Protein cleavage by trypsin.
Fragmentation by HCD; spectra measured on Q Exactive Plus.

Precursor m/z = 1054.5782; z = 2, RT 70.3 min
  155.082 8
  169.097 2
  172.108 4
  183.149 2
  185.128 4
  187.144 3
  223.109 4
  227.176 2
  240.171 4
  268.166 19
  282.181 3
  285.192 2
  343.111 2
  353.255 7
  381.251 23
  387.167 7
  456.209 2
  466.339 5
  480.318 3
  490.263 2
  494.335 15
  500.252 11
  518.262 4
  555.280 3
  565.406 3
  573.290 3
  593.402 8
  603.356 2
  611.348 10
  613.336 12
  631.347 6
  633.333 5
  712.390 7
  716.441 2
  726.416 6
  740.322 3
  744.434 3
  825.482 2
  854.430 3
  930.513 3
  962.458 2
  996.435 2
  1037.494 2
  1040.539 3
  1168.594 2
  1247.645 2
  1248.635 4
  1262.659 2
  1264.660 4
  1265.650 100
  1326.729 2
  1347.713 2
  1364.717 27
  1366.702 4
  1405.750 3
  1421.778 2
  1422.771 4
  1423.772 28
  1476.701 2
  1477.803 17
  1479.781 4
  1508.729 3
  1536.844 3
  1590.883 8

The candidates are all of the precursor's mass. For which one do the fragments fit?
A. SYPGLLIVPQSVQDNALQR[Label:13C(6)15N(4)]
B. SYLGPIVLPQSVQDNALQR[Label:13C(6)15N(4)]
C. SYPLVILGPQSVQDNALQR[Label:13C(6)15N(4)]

The answer is SYPGLLIVPQSVQDNALQR[Label:13C(6)15N(4)], option A. Matches among the b and y ions: 13 for A, 11 for B and 7 for C.

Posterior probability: 99%
Peak assignments: 1265.650 y11, 1364.717 y12, 381.251 internal PGLL, 268.166 internal PGL, 1477.803 y13, 494.335 internal PGLLI, 613.336 b6-H2O, 500.252 b5-H2O, 611.348 y5, 155.082 internal PG, 593.402 internal PGLLIV, 1590.883 y14, 387.167 b4-H2O, 631.347 b6, 726.416 b7-H2O, 633.333 y11^2, 223.109 a2, 1479.781 b14-H2O, 185.128 y1, 518.262 b5, 1248.635 y11-NH3, 854.430 y7, 744.434 b7, 1040.539 y9, 227.176 internal LL, 1168.594 y10, 716.441 a7, 1247.645 y11-H2O, 825.482 b8-H2O